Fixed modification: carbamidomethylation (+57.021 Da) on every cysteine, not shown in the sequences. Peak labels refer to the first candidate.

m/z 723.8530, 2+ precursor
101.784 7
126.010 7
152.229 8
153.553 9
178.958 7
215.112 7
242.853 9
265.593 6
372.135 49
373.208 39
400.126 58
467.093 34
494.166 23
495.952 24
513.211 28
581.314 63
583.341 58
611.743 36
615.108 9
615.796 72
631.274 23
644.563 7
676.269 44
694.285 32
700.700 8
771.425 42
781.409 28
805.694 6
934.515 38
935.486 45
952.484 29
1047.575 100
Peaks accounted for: 373.208 (y3+ +PEK), 583.341 (y5+ +PL), 771.425 (y7+ +ST), 1047.575 (y9+ +IY), 400.126 (b3+ +Y(+79.97)GV), 513.211 (b4+ +I), 676.269 (b5+ +Y), 372.135 (a3+)
Interpretation: Y(+79.97)GVIYSTPLPEK [very likely]
Theoretical neutral mass: 1445.6843 Da | Precursor error: +4.9 ppm | Cleavages seen: 5 of 11 | Protein: Krueppel-like factor 3 (KLF3, P57682) | Residues: 34-45 | Organism: Homo sapiens

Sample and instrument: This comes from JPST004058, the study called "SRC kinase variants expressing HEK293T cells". In terms of species, the sample is from Homo sapiens. Sample conditions: strain: HEK293T; material: cell lysate; extract: TiO2 phosphopeptide enrichment. Enzyme: trypsin.